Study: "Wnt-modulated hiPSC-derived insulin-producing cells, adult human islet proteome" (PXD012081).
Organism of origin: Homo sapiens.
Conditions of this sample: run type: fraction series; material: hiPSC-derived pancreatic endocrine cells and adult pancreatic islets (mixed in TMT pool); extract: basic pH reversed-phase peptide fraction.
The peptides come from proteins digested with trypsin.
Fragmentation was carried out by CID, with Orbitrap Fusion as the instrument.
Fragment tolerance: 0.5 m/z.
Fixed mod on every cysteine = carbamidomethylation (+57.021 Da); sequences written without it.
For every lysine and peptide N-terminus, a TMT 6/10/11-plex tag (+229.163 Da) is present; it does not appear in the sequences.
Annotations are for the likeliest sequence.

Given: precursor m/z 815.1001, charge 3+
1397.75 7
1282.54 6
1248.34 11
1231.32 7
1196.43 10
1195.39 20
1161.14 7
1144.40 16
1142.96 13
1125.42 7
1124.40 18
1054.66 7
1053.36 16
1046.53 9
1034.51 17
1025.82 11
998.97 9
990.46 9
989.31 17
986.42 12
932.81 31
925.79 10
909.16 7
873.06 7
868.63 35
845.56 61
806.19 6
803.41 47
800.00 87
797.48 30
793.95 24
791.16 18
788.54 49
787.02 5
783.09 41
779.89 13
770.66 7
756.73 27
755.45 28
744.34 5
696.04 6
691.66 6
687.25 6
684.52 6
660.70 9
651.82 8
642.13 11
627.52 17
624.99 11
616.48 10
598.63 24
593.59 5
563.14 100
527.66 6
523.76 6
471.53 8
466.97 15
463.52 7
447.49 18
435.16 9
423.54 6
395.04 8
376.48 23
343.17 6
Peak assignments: 376.48 [y1], 447.49 [y2], 691.66 [y4], 788.54 [y5], 395.04 [y5²⁺], 845.56 [y6], 423.54 [y6²⁺], 466.97 [y7²⁺], 1046.53 [y8], 624.99 [y10²⁺], 660.70 [y11²⁺], 696.04 [y12²⁺], 909.16 [y17²⁺], 471.53 [b2], 627.52 [b4], 684.52 [b5], 755.45 [b6], 868.63 [b7], 925.79 [b8], 563.14 [b10²⁺], 598.63 [b11²⁺], 642.13 [b12²⁺], 1397.75 [b13], 756.73 [b14²⁺], 800.00 [b15²⁺], 998.97 [b19²⁺], 1034.51 [b20²⁺], 770.66 [y5-H2O], 791.16 [b15-H2O²⁺], 932.81 [y7 or b18-H2O²⁺], 1025.82 [b20-H2O²⁺ or a9]
Best hit: LQGVGALGQAASDNSGPEDAK
Certainty: almost certain, 99%
Molecular formula: C97[13C]8H173N27[15N]2O37
Calculated mass: 2442.2756 Da
Precursor error: +1.2 ppm
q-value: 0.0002